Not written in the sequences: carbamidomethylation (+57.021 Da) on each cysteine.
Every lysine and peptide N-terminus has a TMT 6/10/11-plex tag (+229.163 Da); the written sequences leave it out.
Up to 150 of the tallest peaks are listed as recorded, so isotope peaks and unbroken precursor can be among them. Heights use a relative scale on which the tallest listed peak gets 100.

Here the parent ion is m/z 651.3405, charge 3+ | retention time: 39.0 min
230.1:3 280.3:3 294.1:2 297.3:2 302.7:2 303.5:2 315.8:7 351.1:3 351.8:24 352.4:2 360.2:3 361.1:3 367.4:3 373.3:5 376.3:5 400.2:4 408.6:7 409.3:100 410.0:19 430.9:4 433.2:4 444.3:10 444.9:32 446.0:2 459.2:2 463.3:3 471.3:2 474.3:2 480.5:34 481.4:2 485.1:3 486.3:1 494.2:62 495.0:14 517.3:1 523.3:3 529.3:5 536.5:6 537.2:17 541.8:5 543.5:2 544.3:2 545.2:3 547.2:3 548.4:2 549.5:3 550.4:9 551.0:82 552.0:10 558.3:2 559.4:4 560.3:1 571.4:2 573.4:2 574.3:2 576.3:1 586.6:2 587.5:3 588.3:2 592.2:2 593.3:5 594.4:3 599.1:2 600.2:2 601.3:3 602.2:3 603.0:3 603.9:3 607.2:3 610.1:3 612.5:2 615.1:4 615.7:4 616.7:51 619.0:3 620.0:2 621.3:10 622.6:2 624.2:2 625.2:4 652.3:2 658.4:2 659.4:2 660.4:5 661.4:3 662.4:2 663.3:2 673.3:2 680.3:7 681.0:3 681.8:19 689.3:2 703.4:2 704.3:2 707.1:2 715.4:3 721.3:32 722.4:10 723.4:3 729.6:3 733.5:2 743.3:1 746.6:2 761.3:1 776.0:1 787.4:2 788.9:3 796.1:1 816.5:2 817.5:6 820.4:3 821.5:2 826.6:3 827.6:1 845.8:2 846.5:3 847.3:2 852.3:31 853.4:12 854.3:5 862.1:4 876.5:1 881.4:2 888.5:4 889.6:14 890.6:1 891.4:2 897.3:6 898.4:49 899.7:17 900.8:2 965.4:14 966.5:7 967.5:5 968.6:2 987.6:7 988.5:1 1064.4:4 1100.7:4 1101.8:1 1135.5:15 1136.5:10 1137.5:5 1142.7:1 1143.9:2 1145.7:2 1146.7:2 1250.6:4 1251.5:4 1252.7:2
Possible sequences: {"KDDAVLMAGCGNSR": "99%"}
Modifications: only the fixed ones
Calculated monoisotopic mass: 1951.0021 Da
Mass error: -1.2 ppm
Matched intensity: 51%
From protein: Methyltransferase type 11 domain-containing protein (PCAL00307_LOCUS2907, A0A6U1K5P8)
Position in protein: 40-53
Protein's organism: Pelagomonas calceolata
Neutral mass: 1951.000 Da
Order taken from the database: A8-G9, N12-S13
Ion assignments: 351.8 -> b_2++; 376.3 -> y_3; 409.3 -> b_3++; 433.2 -> y_4; 444.9 -> b_4++; 494.2 -> b_5++; 551.0 -> b_6++; 587.5 -> b_1; 593.3 -> y_5; 616.7 -> b_7++; 721.3 -> y_7; 722.4 -> y_7 isotope; 817.5 -> b_3; 852.3 -> y_8; 853.4 -> y_8 isotope; 888.5 -> b_4; 889.6 -> b_13++; 965.4 -> y_9; 966.5 -> y_9 isotope; 987.6 -> b_5; 988.5 -> b_5 isotope; 1100.7 -> b_6; 1101.8 -> b_6 isotope; 1135.5 -> y_11; 1136.5 -> y_11 isotope; 1250.6 -> y_12

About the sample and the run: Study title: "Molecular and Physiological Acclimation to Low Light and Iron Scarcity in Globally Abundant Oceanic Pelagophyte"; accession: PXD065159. The sample was obtained from Pelagomonas calceolata. The enzyme used for digestion was trypsin. Fragmentation: CID; instrument: LTQ Orbitrap Velos. Fragment tolerance: 0.5 m/z.